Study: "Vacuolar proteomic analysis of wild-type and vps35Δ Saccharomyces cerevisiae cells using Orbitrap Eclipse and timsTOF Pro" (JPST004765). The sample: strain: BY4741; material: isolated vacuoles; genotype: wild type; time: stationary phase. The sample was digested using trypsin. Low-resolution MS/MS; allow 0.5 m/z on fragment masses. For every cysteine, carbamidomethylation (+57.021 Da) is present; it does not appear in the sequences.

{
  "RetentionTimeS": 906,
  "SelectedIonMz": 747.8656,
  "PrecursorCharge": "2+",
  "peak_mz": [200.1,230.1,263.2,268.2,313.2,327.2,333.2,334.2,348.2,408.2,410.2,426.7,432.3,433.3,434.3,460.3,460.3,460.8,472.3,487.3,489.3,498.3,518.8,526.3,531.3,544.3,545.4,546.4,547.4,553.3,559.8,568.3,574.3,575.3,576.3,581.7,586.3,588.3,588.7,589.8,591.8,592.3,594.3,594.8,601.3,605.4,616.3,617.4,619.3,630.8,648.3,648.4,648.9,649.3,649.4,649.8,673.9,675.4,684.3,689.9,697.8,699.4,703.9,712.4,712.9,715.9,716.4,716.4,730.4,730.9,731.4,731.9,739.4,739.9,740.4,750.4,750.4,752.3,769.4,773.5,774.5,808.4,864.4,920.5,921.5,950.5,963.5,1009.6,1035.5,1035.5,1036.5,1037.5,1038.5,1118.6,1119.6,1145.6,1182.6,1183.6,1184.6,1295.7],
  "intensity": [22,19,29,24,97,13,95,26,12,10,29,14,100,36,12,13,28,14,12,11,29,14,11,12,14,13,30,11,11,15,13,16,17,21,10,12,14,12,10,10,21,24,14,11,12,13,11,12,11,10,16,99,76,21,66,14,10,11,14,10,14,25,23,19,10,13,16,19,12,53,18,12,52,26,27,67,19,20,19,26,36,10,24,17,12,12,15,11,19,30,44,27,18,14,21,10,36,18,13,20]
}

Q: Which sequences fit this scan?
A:
#1 AQIFDM[+15.9949]NNIVADK | secure

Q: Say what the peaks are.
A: 432.3 = y4, 648.4 = y11²⁺, 313.2 = b3, 333.2 = y3, 1182.6 = y10, 433.3 = y4 13C, 545.4 = y5, 1035.5 = y9, 460.3 = b4, 773.5 = y7, 200.1 = b2, 575.3 = b5, 591.8 = y10²⁺, 1295.7 = y11, 712.4 = y12²⁺, 1183.6 = y10 13C, 920.5 = y8, 460.8 = y8²⁺, 921.5 = y8 13C, 950.5 = b8, 547.4 = a5, 546.4 = y5 13C, 1145.6 = b10-NH3, 576.3 = b5 13C

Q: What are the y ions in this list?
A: y3, y4, y5, y7, y8, y9, y10, y11 and y12.